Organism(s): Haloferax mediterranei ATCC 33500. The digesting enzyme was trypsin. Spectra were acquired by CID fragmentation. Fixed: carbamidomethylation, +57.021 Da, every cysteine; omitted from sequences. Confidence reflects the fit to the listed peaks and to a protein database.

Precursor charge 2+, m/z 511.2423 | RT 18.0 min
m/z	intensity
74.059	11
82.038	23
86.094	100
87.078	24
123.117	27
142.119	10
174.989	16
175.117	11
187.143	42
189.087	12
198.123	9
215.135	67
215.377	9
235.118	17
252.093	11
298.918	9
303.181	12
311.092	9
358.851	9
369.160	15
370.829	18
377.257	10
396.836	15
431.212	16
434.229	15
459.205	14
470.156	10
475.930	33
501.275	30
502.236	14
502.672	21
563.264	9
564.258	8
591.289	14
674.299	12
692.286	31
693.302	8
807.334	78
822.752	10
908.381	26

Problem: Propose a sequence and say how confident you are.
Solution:
#1 LTDEEMQR, probability 90%

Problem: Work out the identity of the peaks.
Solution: 74.059: immonium T, 86.094: immonium L/I, 175.117: y1, 187.143: a2, 215.135: b2, 303.181: y2, 431.212: a4, 459.205: b4, 502.236: parent-H2O(2+), 563.264: y4, 674.299: y5-H2O, 807.334: y6, 908.381: y7

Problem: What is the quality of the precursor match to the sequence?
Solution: A theoretical m/z of 511.2346 puts the error at +15.1 ppm.

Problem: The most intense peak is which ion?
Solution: The signal at m/z 86.094 is annotated immonium L/I: the immonium ion of leucine or isoleucine.

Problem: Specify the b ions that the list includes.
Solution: b2 and b4.